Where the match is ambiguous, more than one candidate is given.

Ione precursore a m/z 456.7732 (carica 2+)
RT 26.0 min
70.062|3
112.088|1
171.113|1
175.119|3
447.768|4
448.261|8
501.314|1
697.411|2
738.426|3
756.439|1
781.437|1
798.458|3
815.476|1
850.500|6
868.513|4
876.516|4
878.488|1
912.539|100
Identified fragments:
- 175.119: y1 +R
- 501.314: y4 +IVN
- 815.476: y7 +TGR
- 738.426: b7
- 697.411: y6-NH3
- 798.458: y7-NH3
- 171.113: a2
- 447.768: precursor-H2O++
- 448.261: precursor-NH3++
- 912.539: precursor
- 70.062: P immonium
- 112.088: R-NH3 immonium
Match: PTGRIVNR - strong
Elemental formula: C38H69N15O11
Explained intensity: 88%
Bond coverage: 3 of 7
From protein: ATP-binding cassette sub-family C member 2 (ABCC2, Q92887)
Taxon: Homo sapiens
Measured neutral mass: 911.532 Da
Order not fixed by the main ion series: T2-R4, I5-N7

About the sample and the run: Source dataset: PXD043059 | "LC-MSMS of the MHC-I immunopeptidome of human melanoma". The sample material stems from Homo sapiens. Sample conditions: extract: MHC class I immunoprecipitated peptides. Enzyme: none (no digestion step). Instrument | orbitrap.